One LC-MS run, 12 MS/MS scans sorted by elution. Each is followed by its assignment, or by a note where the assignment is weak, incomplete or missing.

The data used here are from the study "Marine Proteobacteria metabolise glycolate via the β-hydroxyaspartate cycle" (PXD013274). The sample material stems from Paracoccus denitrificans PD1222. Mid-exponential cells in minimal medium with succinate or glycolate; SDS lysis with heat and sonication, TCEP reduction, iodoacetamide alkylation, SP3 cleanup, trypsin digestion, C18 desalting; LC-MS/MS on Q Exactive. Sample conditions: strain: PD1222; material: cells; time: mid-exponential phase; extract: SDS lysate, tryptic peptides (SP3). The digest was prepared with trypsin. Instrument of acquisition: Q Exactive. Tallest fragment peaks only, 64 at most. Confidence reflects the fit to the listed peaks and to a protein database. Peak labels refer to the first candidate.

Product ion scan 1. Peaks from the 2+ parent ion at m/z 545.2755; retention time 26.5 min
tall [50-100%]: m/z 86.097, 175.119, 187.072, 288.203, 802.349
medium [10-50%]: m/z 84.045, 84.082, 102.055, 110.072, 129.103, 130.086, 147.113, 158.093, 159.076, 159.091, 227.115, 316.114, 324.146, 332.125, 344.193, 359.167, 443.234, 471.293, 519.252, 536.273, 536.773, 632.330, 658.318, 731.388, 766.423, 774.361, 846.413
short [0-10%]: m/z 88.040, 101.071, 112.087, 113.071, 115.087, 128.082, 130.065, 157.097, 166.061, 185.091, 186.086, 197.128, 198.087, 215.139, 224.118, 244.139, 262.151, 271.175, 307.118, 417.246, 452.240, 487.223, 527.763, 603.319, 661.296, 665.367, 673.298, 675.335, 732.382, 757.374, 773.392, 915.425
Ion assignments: 175.119 y1, 288.203 y2, 417.246 y3, 603.319 y4, 731.388 y5, 846.413 y6, 244.139 b2, 359.167 b3, 487.223 b4, 673.298 b5, 802.349 b6, 915.425 b7, 158.093 y1-NH3, 271.175 y2-NH3, 227.115 b2-NH3, 536.273 p-H2O++, 536.773 p-NH3++, 84.045 imm E-H2O, 86.097 imm L/I, 88.040 imm D, 101.071 imm Q, 102.055 imm E, 112.087 imm R-NH3, 159.091 imm W
Top hit: SRDQWEIR (prob. 0.99)
Calculated mass: 1088.5363 Da
Species: Paracoccus denitrificans
Neutral mass: 1088.536 Da

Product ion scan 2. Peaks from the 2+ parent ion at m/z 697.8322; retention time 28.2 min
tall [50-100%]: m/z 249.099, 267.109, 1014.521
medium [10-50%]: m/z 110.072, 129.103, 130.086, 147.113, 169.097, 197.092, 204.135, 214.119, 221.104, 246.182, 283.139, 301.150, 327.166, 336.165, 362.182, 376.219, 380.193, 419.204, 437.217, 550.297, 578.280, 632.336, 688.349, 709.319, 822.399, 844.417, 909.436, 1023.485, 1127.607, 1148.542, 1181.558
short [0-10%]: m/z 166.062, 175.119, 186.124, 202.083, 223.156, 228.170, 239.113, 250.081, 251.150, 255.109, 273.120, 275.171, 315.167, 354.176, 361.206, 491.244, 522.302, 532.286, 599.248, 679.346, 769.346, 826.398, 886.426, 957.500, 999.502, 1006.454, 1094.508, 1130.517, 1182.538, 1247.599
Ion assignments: 147.113 y1, 204.135 y2, 275.171 y3, 376.219 y4, 491.244 y5, 578.280 y6, 709.319 y7, 822.399 y8, 909.436 y9, 1023.485 y10, 1094.508 y11, 1181.558 y12, 214.119 b2, 301.150 b3, 129.103 y1-H2O, 130.086 y1-NH3, 1006.454 y10-NH3, 197.092 b2-NH3, 283.139 b3-H2O, 354.176 b4-H2O, 186.124 a2, 255.109 internal-NSA-H2O, 273.120 internal-NSA, 315.167 internal-NSL
Top hit: VNSANSLMSDTAGK (prob. 0.99)
Calculated mass: 1393.6507 Da
Species: Paracoccus denitrificans
Neutral mass: 1393.650 Da
Apparently also in the isolation window: EHLGLPDRDDVK, charge 2, m/z 697.36; its peaks: 246.182 y2, 267.109 b2, 361.206 y3, 380.193 b3, 437.217 b4, 550.297 b5, 632.336 y5, 844.417 y7, 957.500 y8, 1014.521 y9, 1127.607 y10, 1148.542 b10, 1247.599 b11

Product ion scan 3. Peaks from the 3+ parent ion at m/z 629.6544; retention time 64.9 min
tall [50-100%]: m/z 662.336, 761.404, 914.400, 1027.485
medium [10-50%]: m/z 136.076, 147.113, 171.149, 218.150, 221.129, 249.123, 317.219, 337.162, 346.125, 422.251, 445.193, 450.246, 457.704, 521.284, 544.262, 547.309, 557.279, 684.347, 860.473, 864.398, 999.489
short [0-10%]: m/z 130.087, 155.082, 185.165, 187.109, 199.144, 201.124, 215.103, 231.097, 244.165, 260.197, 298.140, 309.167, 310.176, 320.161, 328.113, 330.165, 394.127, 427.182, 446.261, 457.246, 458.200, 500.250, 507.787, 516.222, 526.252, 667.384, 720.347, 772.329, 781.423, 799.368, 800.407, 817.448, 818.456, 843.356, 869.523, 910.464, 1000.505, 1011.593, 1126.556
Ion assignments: 147.113 y1, 218.150 y2, 317.219 y3, 446.261 y4, 547.309 y5, 662.336 y6, 761.404 y7, 860.473 y8, 337.162 b4, 450.246 b5, 521.284 b6, 684.347 b7, 799.368 b8, 914.400 b9, 457.704 b9++, 1027.485 b10, 1126.556 b11, 130.087 y1-NH3, 201.124 y2-NH3, 309.167 a4, 422.251 a5, 999.489 a10, 171.149 internal-VV-CO, 187.109 internal-VD-CO, 199.144 internal-VV, 215.103 internal-VD, 231.097 internal-TE, 328.113 internal-DTE-H2O, 330.165 internal-TEV, 346.125 internal-DTE, 394.127 internal-YDD, 445.193 internal-VDTE, 136.076 imm Y
Top hit: AAGHIAYDDLVVDTEVAK (prob. 0.99)
Calculated mass: 1885.9422 Da
Species: Paracoccus denitrificans
Neutral mass: 1885.941 Da

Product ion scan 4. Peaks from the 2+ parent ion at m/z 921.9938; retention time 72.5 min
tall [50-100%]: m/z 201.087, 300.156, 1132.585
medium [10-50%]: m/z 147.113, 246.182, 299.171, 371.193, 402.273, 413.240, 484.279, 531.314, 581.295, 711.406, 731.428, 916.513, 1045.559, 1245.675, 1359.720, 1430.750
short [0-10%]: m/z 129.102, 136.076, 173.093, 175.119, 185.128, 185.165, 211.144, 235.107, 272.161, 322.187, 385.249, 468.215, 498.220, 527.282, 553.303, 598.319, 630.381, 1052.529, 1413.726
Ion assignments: 147.113 y1, 246.182 y2, 402.273 y4, 531.314 y5, 630.381 y6, 731.428 y7, 916.513 y9, 1045.559 y10, 1132.585 y11, 1245.675 y12, 1359.720 y13, 1430.750 y14, 201.087 b2, 300.156 b3, 413.240 b4, 484.279 b5, 598.319 b6, 711.406 b7, 129.102 y1-H2O, 385.249 y4-NH3, 1413.726 y14-NH3, 581.295 b6-NH3, 173.093 a2, 272.161 a3, 185.128 internal-IA, 299.171 internal-IAN
Top hit: AEVIANLSEGQTVEGVVK (prob. 0.99)
Calculated mass: 1841.9735 Da
Species: Paracoccus denitrificans
Neutral mass: 1841.973 Da

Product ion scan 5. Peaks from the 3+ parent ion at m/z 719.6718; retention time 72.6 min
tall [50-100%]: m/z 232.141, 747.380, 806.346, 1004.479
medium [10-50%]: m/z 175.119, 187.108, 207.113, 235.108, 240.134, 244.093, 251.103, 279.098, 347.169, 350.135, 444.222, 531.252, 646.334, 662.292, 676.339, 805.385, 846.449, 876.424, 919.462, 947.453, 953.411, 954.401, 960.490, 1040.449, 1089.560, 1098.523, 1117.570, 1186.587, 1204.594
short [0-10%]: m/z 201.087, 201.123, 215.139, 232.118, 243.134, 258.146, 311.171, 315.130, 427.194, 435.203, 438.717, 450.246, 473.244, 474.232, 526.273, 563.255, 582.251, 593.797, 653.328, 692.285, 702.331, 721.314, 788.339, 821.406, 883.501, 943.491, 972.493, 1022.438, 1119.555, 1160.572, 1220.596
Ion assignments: 175.119 y1, 232.141 y2, 347.169 y3, 444.222 y4, 531.252 y5, 662.292 y6, 806.346 y8, 953.411 y9, 1040.449 y10, 435.203 b3, 563.255 b4, 676.339 b5, 805.385 b6, 876.424 b7, 438.717 b7++, 947.453 b8, 474.232 b8++, 1004.479 b9, 1117.570 b10, 1204.594 b11, 427.194 y4-NH3, 788.339 y8-H2O, 1022.438 y10-H2O, 1186.587 b11-H2O, 593.797 b11-H2O++, 919.462 a8, 201.087 internal-EA, 201.123 internal-LS, 207.113 internal-SF-CO, 215.139 internal-LE-CO, 235.108 internal-SF, 240.134 internal-GLS-H2O, 243.134 internal-LE, 244.093 internal-DQ, 258.146 internal-GLS
Top hit: YRDQLEAAGLSFSGMSPDGR (prob. 0.99)
Calculated mass: 2155.9957 Da
Species: Paracoccus denitrificans
Neutral mass: 2155.994 Da

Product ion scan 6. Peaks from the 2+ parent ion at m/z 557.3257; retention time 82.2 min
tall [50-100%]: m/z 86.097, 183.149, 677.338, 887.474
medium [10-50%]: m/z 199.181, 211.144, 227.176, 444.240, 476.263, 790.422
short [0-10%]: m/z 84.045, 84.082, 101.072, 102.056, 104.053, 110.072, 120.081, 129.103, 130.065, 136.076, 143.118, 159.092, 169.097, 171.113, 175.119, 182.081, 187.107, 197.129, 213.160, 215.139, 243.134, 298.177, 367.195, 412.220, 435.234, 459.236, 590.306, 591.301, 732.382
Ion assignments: 175.119 y1, 476.263 y4, 590.306 y5, 677.338 y6, 790.422 y7, 887.474 y8, 444.240 y8++, 227.176 b2, 459.236 y4-NH3, 435.234 y8-H2O++, 199.181 a2, 183.149 internal-LP-CO, 211.144 internal-LP, 298.177 internal-PLS, 412.220 internal-PLSN, 86.097 imm L/I, 120.081 imm F
Top hit: ILPLSNPFGR (prob. 0.70) or IIPLSNPFGR (prob. 0.30)
Neutral mass: 1112.637 Da

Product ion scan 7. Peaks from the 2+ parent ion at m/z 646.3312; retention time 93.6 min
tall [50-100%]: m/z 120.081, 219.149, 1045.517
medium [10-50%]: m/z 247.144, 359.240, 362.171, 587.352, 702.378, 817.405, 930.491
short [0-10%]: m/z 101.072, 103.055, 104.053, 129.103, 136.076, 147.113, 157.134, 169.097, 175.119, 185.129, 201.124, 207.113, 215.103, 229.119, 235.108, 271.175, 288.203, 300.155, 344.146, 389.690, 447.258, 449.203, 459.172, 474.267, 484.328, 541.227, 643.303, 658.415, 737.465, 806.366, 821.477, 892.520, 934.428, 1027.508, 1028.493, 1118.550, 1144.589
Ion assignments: 175.119 y1, 288.203 y2, 359.240 y3, 474.267 y4, 587.352 y5, 702.378 y6, 817.405 y7, 930.491 y8, 1045.517 y9, 1144.589 y10, 247.144 b2, 362.171 b3, 271.175 y2-NH3, 1027.508 y9-H2O, 1028.493 y9-NH3, 219.149 a2, 157.134 internal-AL-CO, 185.129 internal-AL, 201.124 internal-DL-CO, 215.103 internal-VD, 229.119 internal-DL, 300.155 internal-LDA, 344.146 internal-DLD, 459.172 internal-DLDD, 120.081 imm F
Top hit: FVDLDDLDALR (prob. 0.99)
Calculated mass: 1290.6456 Da
Species: Paracoccus denitrificans
Neutral mass: 1290.648 Da
Apparently also in the isolation window: LREEDYQLAYAVDILK, charge 3, m/z 647.01; its peaks: 147.113 y1, 643.303 b5, 658.415 y6, 806.366 b6, 821.477 y7, 892.520 y8, 934.428 b7, 1118.550 b9

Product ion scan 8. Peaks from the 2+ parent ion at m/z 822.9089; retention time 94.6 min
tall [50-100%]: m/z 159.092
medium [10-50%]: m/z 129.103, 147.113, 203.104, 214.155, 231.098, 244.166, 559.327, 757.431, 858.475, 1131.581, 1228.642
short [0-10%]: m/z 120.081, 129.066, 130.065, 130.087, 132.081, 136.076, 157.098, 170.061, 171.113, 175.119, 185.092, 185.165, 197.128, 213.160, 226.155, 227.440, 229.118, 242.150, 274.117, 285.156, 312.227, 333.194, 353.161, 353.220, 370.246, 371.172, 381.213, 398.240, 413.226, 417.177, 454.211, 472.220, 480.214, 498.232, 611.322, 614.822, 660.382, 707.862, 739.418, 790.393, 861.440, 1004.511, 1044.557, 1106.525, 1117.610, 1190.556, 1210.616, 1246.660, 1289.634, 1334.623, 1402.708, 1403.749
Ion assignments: 147.113 y1, 559.327 y5, 660.382 y6, 757.431 y7, 858.475 y8, 1044.557 y9, 1131.581 y10, 1228.642 y11, 614.822 y11++, 707.862 y12++, 231.098 b2, 417.177 b3, 129.103 y1-H2O, 130.087 y1-NH3, 739.418 y7-H2O, 1210.616 y11-H2O, 203.104 a2, 157.098 internal-PS-CO, 185.092 internal-PS, 274.117 internal-SW, 353.161 internal-WPS-H2O, 371.172 internal-WPS, 472.220 internal-PSWT, 611.322 internal-PTPAMI, 159.092 imm W
Top hit: TEWPSWTPTPAMIK (prob. 0.99)
Calculated mass: 1643.8018 Da
Species: Paracoccus denitrificans
Neutral mass: 1643.803 Da

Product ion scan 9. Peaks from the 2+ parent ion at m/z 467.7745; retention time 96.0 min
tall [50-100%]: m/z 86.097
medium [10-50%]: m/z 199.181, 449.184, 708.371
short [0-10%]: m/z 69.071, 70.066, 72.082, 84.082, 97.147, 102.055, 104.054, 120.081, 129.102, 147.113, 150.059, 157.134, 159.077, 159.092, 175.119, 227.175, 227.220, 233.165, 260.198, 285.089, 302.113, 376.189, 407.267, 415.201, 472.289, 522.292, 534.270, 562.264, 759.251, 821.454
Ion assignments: 147.113 y1, 260.198 y2, 407.267 y3, 522.292 y4, 708.371 y5, 821.454 y6, 227.175 b2, 129.102 y1-H2O, 199.181 a2, 302.113 internal-WD, 376.189 internal-DFI, 449.184 internal-WDF, 562.264 internal-IWDF, 84.082 imm K-NH3, 86.097 imm L/I, 120.081 imm F, 159.092 imm W
Top hit: IIWDFIK (prob. 0.99)
Calculated mass: 933.5324 Da
Species: Paracoccus denitrificans
Neutral mass: 933.534 Da

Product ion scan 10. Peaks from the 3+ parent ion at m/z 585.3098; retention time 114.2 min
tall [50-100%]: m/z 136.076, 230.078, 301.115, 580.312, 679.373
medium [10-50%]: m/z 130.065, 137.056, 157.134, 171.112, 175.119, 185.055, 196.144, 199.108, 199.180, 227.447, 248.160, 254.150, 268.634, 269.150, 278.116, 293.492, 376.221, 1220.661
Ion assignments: 248.160 y2, 376.221 y3, 580.312 y5, 679.373 y6, 230.078 b2, 301.115 b3, 171.112 internal-LG, 278.116 internal-YN, 136.076 imm Y
Top hit: DNALGTLYNIVGFQTK (prob. 0.90)
Calculated mass: 1752.9046 Da
Species: Paracoccus denitrificans
Neutral mass: 1752.908 Da

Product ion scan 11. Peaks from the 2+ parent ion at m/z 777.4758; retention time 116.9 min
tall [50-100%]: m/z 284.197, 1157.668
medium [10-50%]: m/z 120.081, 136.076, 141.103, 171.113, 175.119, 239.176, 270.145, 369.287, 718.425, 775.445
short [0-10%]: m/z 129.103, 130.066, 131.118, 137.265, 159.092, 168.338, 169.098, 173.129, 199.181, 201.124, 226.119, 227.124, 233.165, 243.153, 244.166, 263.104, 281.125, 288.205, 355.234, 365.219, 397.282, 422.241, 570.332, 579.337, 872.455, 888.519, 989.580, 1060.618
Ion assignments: 175.119 y1, 718.425 y6, 775.445 y7, 989.580 y9, 1060.618 y10, 1157.668 y11, 579.337 y11++, 171.113 b2, 284.197 b3, 397.282 b4, 570.332 y11-H2O++, 369.287 a4, 141.103 internal-PA-CO, 169.098 internal-PA, 270.145 internal-PAT, 136.076 imm Y
Top hit: LGLIPATIGPYVLAR (prob. 0.99)
Calculated mass: 1552.9341 Da
Species: Paracoccus denitrificans
Neutral mass: 1552.937 Da

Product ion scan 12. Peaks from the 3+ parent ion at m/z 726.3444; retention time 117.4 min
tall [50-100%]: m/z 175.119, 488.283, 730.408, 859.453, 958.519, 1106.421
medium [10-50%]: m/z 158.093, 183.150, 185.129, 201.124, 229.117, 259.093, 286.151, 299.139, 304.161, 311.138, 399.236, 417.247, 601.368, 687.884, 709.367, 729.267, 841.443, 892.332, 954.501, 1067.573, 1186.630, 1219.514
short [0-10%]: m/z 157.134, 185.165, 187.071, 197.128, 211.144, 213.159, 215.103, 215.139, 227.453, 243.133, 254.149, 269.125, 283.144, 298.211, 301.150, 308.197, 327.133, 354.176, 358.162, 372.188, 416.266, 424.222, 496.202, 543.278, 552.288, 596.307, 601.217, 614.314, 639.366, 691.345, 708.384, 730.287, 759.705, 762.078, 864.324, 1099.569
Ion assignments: 175.119 y1, 304.161 y2, 417.247 y3, 488.283 y4, 601.368 y5, 730.408 y6, 859.453 y7, 958.519 y8, 1186.630 y10, 327.133 b2, 601.217 b5, 729.267 b6, 892.332 b7, 1106.421 b9, 1219.514 b10, 158.093 y1-NH3, 286.151 y2-H2O, 399.236 y3-H2O, 841.443 y7-H2O, 299.139 a2, 157.134 internal-LA-CO, 185.129 internal-LA, 185.165 internal-IV-CO, 201.124 internal-DI-CO, 213.159 internal-IV, 215.103 internal-VD, 215.139 internal-EL-CO, 229.117 internal-DI, 243.133 internal-EL, 259.093 internal-EE, 298.211 internal-LAI, 358.162 internal-VEE
Top hit: YYGGC[Carbamidomethyl]QYVDIVEELAIER (prob. 0.99)
Calculated mass: 2176.0147 Da
Species: Paracoccus denitrificans
Neutral mass: 2176.011 Da